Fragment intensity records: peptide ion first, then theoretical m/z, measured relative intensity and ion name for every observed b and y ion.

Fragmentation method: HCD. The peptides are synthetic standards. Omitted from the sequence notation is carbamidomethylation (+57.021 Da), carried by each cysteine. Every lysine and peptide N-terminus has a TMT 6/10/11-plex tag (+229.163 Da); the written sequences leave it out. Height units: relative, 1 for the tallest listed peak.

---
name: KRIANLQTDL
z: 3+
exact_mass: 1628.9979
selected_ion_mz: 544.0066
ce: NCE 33
peak_mz: [132.102, 247.129, 348.177, 372.268, 464.329, 521.350, 577.892, 641.922, 692.445, 749.959]
intensity: [0.32, 0.41, 0.11, 0.03, 0.03, 0.22, 0.32, 1.00, 0.27, 0.73]
ion: ["y1+", "y2+", "y3+", "b2++", "b4++", "b5++", "b6++", "b7++", "b8++", "b9++"]

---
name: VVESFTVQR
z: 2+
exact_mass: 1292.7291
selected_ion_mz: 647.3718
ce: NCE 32
peak_mz: [175.119, 303.178, 329.239, 402.246, 428.307, 503.294, 557.350, 644.382, 650.362, 737.394, 791.450, 866.437, 892.498, 965.505, 991.566, 1119.625]
intensity: [0.68, 0.07, 0.79, 0.06, 0.30, 0.07, 0.44, 0.44, 0.09, 0.48, 0.45, 0.41, 0.77, 1.00, 0.35, 0.30]
ion: ["y1+", "y2+", "b1+", "y3+", "b2+", "y4+", "b3+", "b4+", "y5+", "y6+", "b5+", "y7+", "b6+", "y8+", "b7+", "b8+"]

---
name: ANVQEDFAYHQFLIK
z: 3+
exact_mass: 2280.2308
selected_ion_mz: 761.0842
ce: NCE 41
peak_mz: [301.207, 376.276, 415.250, 489.360, 507.819, 514.319, 602.444, 642.377, 702.841, 749.512, 766.870, 771.420, 877.571, 886.447, 1014.630, 1033.515, 1104.552, 1267.616]
intensity: [0.16, 1.00, 0.42, 0.54, 0.02, 0.40, 0.36, 0.32, 0.02, 0.35, 0.04, 0.13, 0.14, 0.74, 0.03, 0.20, 0.26, 0.09]
ion: ["b1+", "y1+", "b2+", "y2+", "y6++", "b3+", "y3+", "b4+", "b10++", "y4+", "b11++", "b5+", "y5+", "b6+", "y6+", "b7+", "b8+", "b9+"]

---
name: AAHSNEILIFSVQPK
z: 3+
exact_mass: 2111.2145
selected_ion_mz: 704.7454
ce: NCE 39
peak_mz: [237.168, 255.155, 298.671, 301.207, 355.693, 372.244, 376.276, 420.214, 473.328, 476.756, 509.303, 533.298, 589.840, 596.335, 601.387, 700.456, 710.378, 787.488, 839.421, 934.556, 952.505, 1047.640, 1065.589, 1178.673]
intensity: [0.02, 0.03, 0.03, 0.02, 0.16, 0.04, 0.19, 1.00, 0.74, 0.61, 0.07, 0.31, 0.05, 0.03, 0.08, 0.05, 0.02, 0.08, 0.08, 0.08, 0.07, 0.02, 0.05, 0.02]
ion: ["y2++", "b3++", "b4++", "b1+", "b5++", "b2+", "y1+", "b6++", "y2+", "b7++", "b3+", "b8++", "b9++", "b4+", "y3+", "y4+", "b5+", "y5+", "b6+", "y6+", "b7+", "y7+", "b8+", "b9+"]

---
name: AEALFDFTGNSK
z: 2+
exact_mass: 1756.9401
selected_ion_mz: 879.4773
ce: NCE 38
peak_mz: [301.207, 376.276, 430.250, 463.308, 501.287, 577.351, 614.371, 634.372, 735.420, 761.440, 876.466, 882.488, 997.515, 1023.535, 1124.583, 1144.584, 1181.604, 1257.668, 1295.647, 1328.705, 1457.747]
intensity: [0.44, 0.36, 0.95, 0.39, 1.00, 0.16, 0.78, 0.41, 0.34, 0.29, 0.95, 0.67, 0.29, 0.20, 0.08, 0.32, 0.03, 0.13, 0.07, 0.11, 0.03]
ion: ["b1+", "y1+", "b2+", "y2+", "b3+", "y3+", "b4+", "y4+", "y5+", "b5+", "b6+", "y6+", "y7+", "b7+", "b8+", "y8+", "b9+", "y9+", "b10+", "y10+", "y11+"]

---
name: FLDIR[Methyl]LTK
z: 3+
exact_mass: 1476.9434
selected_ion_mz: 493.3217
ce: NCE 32
peak_mz: [377.239, 437.308, 477.323, 490.323, 590.407, 605.350]
intensity: [0.02, 1.00, 0.03, 0.01, 0.03, 0.39]
ion: ["b1+", "y5++", "y2+", "b2+", "y3+", "b3+"]

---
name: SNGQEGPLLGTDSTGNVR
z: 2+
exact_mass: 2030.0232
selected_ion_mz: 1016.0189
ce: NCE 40
peak_mz: [175.119, 274.187, 317.202, 388.230, 431.245, 445.252, 488.267, 546.299, 615.328, 616.325, 633.331, 745.368, 748.358, 802.389, 849.406, 899.442, 906.428, 1012.526, 1019.512, 1125.610, 1132.596, 1182.632, 1229.648, 1286.670, 1398.706, 1415.713, 1600.792]
intensity: [0.45, 0.09, 0.23, 0.04, 0.20, 0.11, 0.21, 0.08, 0.08, 0.38, 1.00, 0.35, 0.07, 0.50, 0.05, 0.08, 0.23, 0.26, 0.15, 0.14, 0.04, 0.05, 0.16, 0.36, 0.06, 0.10, 0.04]
ion: ["y1+", "y2+", "b1+", "y3+", "b2+", "y4+", "b3+", "y5+", "y12++", "b4+", "y6+", "b5+", "y7+", "b6+", "y8+", "b7+", "y9+", "b8+", "y10+", "b9+", "y11+", "b10+", "y12+", "y13+", "b12+", "y14+", "y16+"]

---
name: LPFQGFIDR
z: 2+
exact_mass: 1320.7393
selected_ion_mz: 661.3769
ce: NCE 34
peak_mz: [175.119, 290.146, 343.254, 403.230, 440.307, 490.253, 550.298, 587.375, 607.320, 715.434, 735.378, 772.456, 882.447, 919.524, 979.500, 1032.608, 1147.635]
intensity: [0.55, 0.02, 1.00, 0.01, 0.02, 0.05, 0.01, 0.04, 0.05, 0.06, 0.03, 0.07, 0.03, 0.05, 0.52, 0.01, 0.07]
ion: ["y1+", "y2+", "b1+", "y3+", "b2+", "y8++", "y4+", "b3+", "y5+", "b4+", "y6+", "b5+", "y7+", "b6+", "y8+", "b7+", "b8+"]

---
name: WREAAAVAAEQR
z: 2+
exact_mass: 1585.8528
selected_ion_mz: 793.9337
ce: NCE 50
peak_mz: [175.119, 303.178, 416.250, 457.756, 507.290, 542.809, 572.351, 574.294, 772.430, 843.467, 914.505, 1013.573]
intensity: [1.00, 0.72, 0.41, 0.43, 0.16, 0.09, 0.09, 0.09, 0.07, 0.18, 0.22, 0.05]
ion: ["y1+", "y2+", "b1+", "b6++", "b7++", "b8++", "b2+", "y5+", "b4+", "b5+", "b6+", "b7+"]

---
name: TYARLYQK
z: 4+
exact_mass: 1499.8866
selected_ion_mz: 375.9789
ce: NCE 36
peak_mz: [361.213, 376.276, 494.281, 499.287, 504.314]
intensity: [0.04, 1.00, 0.02, 0.01, 0.07]
ion: ["b4++", "y1+", "b2+", "b6++", "y6++"]

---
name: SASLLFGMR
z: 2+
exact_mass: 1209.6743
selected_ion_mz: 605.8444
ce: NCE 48
peak_mz: [175.119, 306.159, 317.202, 363.181, 388.239, 475.271, 510.249, 588.355, 623.333, 701.440]
intensity: [1.00, 0.06, 0.27, 0.09, 0.28, 0.89, 0.18, 0.65, 0.10, 0.18]
ion: ["y1+", "y2+", "b1+", "y3+", "b2+", "b3+", "y4+", "b4+", "y5+", "b5+"]

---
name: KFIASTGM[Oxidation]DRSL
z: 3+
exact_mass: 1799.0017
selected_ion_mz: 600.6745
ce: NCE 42
peak_mz: [132.102, 219.134, 294.218, 367.752, 375.235, 424.294, 459.812, 490.262, 503.328, 553.852, 582.363, 587.428, 791.445, 795.367, 847.581, 1005.650, 1425.781]
intensity: [0.12, 0.15, 0.63, 1.00, 0.59, 0.79, 0.56, 0.19, 0.32, 0.23, 0.47, 0.18, 0.39, 0.05, 0.06, 0.07, 0.05]
ion: ["y1+", "y2+", "b1++", "b2++", "y3+", "b3++", "b4++", "y4+", "b5++", "b6++", "b7++", "b1+", "b10++", "y7+", "b3+", "b5+", "b9+"]

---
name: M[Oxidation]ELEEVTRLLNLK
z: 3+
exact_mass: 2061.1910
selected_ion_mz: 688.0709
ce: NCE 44
peak_mz: [376.276, 377.206, 489.360, 493.340, 506.248, 543.863, 593.398, 603.403, 657.919, 716.487, 722.440, 748.375, 778.982, 829.571, 843.504, 976.486, 1314.831, 1443.873, 1686.930]
intensity: [1.00, 0.03, 0.48, 0.12, 0.07, 0.05, 0.29, 0.64, 0.26, 0.44, 0.12, 0.12, 0.22, 0.31, 0.23, 0.03, 0.03, 0.04, 0.23]
ion: ["y1+", "b1+", "y2+", "y6++", "b2+", "y7++", "y8++", "y3+", "y9++", "y4+", "y10++", "b4+", "y11++", "y5+", "y12++", "b6+", "y9+", "y10+", "b12+"]